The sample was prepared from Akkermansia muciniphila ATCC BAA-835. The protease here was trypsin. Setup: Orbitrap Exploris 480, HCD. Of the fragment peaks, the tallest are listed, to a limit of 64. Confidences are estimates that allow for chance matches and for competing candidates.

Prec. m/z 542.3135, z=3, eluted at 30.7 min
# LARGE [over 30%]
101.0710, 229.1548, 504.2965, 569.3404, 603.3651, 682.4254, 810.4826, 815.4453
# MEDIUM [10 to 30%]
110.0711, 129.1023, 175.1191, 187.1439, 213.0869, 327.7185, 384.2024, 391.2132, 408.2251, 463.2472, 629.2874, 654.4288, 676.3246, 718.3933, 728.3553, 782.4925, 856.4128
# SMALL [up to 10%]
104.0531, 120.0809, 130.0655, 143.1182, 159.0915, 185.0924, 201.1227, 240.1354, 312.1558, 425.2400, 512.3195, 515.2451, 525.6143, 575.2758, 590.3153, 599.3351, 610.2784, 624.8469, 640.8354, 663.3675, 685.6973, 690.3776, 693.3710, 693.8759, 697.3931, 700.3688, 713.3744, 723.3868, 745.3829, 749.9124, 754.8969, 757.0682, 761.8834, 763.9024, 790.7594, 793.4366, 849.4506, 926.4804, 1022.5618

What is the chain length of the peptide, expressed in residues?
Number of residues: 14.

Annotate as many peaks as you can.
175.1191 y1 +R, 391.2132 y3 +IC, 504.2965 y4 +I, 603.3651 y5 +V, 718.3933 y6 +D, 815.4453 y7 +P, 408.2251 y7^2, 512.3195 b4, 569.3404 b5 +G, 682.4254 b6 +I, 810.4826 b7 +Q, 1022.5618 b9 +PD, 926.4804 y8-NH3, 463.2472 y8-H2O^2, 654.4288 a6, 782.4925 a7, 185.0924 internal PD-CO, 213.0869 internal PD, 312.1558 internal PDV, 425.2400 internal PDVI, 101.0710 imm. Q

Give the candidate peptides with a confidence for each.
- LREIGIQPDVIICR	99%
Probable second peptide in the scan: VFHMNVQPL (2+, m/z 542.79): 229.1548 y2, 384.2024 b3, 515.2451 b4, 629.2874 b5, 728.3553 b6, 856.4128 b7